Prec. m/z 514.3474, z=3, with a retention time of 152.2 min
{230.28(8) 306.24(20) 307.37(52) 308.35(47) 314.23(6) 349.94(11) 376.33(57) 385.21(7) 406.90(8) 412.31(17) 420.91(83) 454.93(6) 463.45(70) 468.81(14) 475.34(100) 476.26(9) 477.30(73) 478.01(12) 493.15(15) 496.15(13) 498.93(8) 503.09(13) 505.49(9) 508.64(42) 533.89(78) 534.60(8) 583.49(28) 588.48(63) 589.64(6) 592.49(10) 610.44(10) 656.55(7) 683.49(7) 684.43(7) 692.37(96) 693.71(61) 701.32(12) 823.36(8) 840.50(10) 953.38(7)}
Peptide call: (tmt)-RLQVNILVK(tmt)
Probability: 0.99
Molecular formula: C65[13C]8H131N17[15N]2O16 | Calculated monoisotopic mass: 1540.0230 Da | Precursor mass error: -1.7 ppm | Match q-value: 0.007 | Source protein: Platelet glycoprotein 4 (Cd36, Q08857) | Organism: Mus musculus | Residues the ladder does not order: R1-Q3, V4-N5
Peak identities:
| m/z | ion |
|---|---|
| 314.23 | b3^2+ |
| 376.33 | y1 |
| 420.91 | b5^2+ |
| 475.34 | y2 |
| 476.26 | y2 M+1 |
| 477.30 | b6^2+ |
| 508.64 | prec-H2O^3+ |
| 533.89 | b7^2+ |
| 583.49 | b8^2+ |
| 588.48 | y3 |
| 589.64 | y3 M+1 |
| 610.44 | b3-NH3 |
| 684.43 | y4-NH3 |
| 701.32 | y4 |
| 840.50 | b5 |
| 953.38 | b6 |

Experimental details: Sample from Mus musculus. Proteolytic enzyme: trypsin. Data were collected with CID fragmentation on Orbitrap Fusion Lumos. Fragment masses are of low resolution, good to about 0.5 m/z.